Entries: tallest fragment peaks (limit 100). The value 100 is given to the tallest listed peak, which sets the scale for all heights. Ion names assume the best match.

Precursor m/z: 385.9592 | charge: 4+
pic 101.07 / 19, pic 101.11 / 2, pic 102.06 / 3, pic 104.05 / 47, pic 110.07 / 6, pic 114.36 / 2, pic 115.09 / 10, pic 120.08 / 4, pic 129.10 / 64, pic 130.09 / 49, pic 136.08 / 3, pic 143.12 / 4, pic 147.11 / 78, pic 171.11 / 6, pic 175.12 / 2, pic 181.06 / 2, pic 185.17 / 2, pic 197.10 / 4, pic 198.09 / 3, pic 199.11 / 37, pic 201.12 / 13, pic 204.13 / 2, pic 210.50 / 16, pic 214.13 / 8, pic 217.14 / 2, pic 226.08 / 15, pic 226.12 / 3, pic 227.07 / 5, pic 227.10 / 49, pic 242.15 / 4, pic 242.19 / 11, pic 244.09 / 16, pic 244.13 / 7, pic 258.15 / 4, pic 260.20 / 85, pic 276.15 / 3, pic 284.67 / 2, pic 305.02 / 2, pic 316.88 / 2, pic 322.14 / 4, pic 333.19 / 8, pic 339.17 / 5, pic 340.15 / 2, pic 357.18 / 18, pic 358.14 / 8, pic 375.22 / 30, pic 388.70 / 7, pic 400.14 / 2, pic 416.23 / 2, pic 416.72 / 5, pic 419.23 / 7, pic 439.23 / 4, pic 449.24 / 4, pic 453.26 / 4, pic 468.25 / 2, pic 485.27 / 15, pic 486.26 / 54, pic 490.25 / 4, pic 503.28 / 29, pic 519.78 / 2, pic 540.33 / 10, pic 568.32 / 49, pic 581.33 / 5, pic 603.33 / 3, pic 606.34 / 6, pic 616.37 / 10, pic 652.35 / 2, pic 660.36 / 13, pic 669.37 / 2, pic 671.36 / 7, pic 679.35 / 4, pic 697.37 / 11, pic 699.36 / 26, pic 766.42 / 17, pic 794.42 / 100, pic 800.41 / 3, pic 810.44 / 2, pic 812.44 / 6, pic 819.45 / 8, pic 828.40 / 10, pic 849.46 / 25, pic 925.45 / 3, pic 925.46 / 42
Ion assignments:
- 147.11: y1
- 260.20: y2
- 375.22: y3
- 503.28: y4
- 616.37: y5
- 214.13: b2
- 568.32: b5
- 284.67: b5++
- 333.19: b6++
- 794.42: b7
- 925.46: b8
- 519.78: b9++
- 129.10: y1-H2O
- 130.09: y1-NH3
- 242.19: y2-H2O
- 485.27: y4-H2O
- 486.26: y4-NH3
- 197.10: b2-NH3
- 388.70: b7-H2O++
- 540.33: a5
- 766.42: a7
- 199.11: internal-PE-CO
- 227.10: internal-PE
- 244.09: internal-QD
- 357.18: internal-LQD
- 358.14: internal-PEM
- 101.07: imm Q
- 101.11: imm K
- 102.06: imm E
- 104.05: imm M
Possible peptides:
- GRKPEPEMLQDLK (prob. 99%)
Formula: C66H113N19O21S
Theoretical neutral mass: 1539.8079 Da
Intensity explained: 74%
Backbone bonds with an ion: 9 of 12
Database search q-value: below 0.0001
Protein's organism: Bacillus subtilis
Measured neutral mass: 1539.808 Da
Order not shown by the fragments: G1-R2, K3-E5

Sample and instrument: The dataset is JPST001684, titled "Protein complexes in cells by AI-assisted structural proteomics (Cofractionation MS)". Derived from Bacillus subtilis subsp. subtilis str. 168. Recorded for this sample: strain: 168. Enzyme: trypsin. The data come from Q Exactive.